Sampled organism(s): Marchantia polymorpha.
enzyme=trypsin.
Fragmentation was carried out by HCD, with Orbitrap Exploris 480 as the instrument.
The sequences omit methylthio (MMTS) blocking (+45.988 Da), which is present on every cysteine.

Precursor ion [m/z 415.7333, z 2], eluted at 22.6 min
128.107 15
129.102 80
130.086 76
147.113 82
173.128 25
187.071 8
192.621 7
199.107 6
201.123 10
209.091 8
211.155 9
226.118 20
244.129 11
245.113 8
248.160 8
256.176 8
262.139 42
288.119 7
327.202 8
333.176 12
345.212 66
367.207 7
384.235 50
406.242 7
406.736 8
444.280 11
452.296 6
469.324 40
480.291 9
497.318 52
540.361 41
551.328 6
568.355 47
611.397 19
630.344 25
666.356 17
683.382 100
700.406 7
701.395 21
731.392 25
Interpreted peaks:
y1 147.113
y2 248.160
y3 345.212
y4 444.280
y6 630.344
y7 731.392
b2 201.123
y1-18 129.102
y1-17 130.086
y3-18 327.202
a2 173.128
internal-TGE 288.119
Leading candidate: VTGEVPTK
Chance of being right: 0.99
PTMs: none; Error: -3.0 ppm; Matched intensity: 42%; Cleavages seen: 6 of 7; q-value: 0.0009; Residues whose order the peaks leave open: G3-E4